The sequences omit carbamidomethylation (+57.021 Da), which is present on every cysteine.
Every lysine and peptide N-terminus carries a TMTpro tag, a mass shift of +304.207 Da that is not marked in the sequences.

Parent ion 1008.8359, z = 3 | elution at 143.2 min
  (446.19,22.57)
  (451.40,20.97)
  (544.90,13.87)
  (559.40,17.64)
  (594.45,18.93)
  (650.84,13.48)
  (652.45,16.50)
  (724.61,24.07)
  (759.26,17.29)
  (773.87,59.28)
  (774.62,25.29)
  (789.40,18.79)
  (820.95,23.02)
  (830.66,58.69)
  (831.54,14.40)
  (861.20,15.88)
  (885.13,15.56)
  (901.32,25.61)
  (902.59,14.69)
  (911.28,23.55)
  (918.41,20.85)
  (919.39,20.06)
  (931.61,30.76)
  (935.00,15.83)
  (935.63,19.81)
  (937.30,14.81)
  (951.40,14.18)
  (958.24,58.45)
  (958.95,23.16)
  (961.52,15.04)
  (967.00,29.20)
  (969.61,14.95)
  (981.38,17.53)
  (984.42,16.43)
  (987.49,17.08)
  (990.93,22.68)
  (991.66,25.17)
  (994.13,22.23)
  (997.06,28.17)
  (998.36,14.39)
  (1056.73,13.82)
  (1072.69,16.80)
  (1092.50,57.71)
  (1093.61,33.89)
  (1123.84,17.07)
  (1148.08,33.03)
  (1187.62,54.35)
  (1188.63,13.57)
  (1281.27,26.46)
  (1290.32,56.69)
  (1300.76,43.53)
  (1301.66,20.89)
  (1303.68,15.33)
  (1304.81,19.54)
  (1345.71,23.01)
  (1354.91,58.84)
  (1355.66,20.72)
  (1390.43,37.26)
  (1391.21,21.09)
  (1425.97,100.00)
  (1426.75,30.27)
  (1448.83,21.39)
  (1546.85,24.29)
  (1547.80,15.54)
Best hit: YYQGSQGVIFVLDSASSEDDLEAAR
Confidence: probable
Modifications: only the fixed ones
Precursor mass error: +5.8 ppm
Intensity explained: 53%
Bonds covered: 13 of 24
From protein: ADP-ribosylation factor-like protein 15 (ARL15, Q9NXU5)
Position in protein: 96-120
Protein's organism: Homo sapiens
Observed mass: 3023.486 Da
Residues the ladder does not order: Y1-Q3, G4-V8, F10-V11, D13-S14, E18-D20
Ion assignments: y4+ 446.19 | y5+ 559.40 | b3+ 759.26 | y7+ or y15++ 789.40 | b12++ 830.66 | y8-NH3+ 901.32 | y8+ 918.41 | b14++ 931.61 | b15-H2O++ 958.24 | b15++ 967.00 | y9-H2O+ 987.49 | y10+ 1092.50 | y10+ isotope 1093.61 | b8+ 1187.62 | b8+ isotope 1188.63 | b21-H2O++ 1281.27 | b21++ 1290.32 | b9+ 1300.76 | b9+ isotope 1301.66 | b22-H2O++ 1345.71 | b22++ 1354.91 | b23++ 1390.43 | b24++ 1425.97 | b11+ 1546.85 | b11+ isotope 1547.80

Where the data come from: Sample: Homo sapiens. Recorded for this sample: strain: HEK293A; material: cells; extract: streptavidin pulldown of biotinylated proteins; multiplexed conditions: Galphaq(Q209L)-TurboID, Galphaq(wild type)-TurboID, TurboID-CaaX control. Digestion was done with trypsin. How were the spectra acquired? On Orbitrap Fusion, using CID. Fragment m/z values are accurate only to about 0.5.